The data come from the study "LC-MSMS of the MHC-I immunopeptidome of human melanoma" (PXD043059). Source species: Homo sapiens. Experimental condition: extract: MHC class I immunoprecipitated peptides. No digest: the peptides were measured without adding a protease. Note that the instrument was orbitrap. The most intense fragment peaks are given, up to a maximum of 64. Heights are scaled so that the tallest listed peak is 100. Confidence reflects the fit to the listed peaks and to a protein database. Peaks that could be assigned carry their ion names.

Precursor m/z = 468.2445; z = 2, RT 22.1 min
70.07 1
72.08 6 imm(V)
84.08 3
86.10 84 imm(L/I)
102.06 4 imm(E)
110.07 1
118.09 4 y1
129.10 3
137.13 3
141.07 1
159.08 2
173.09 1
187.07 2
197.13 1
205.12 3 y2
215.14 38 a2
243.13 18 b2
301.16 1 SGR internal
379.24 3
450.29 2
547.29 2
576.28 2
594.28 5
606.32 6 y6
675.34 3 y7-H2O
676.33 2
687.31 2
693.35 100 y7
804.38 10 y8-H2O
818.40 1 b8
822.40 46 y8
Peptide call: IESGRTSSV - almost certain
PTMs: none
Formula: C37H66N12O16
Calculated mass: 934.4720 Da
Mass error: +2.6 ppm
Matched intensity: 90%
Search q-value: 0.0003
Protein match: GTP-binding protein 1 (GTPBP1, O00178)
Protein positions: 203-211
Protein's organism: Homo sapiens
Residues the ladder does not order: G4-S7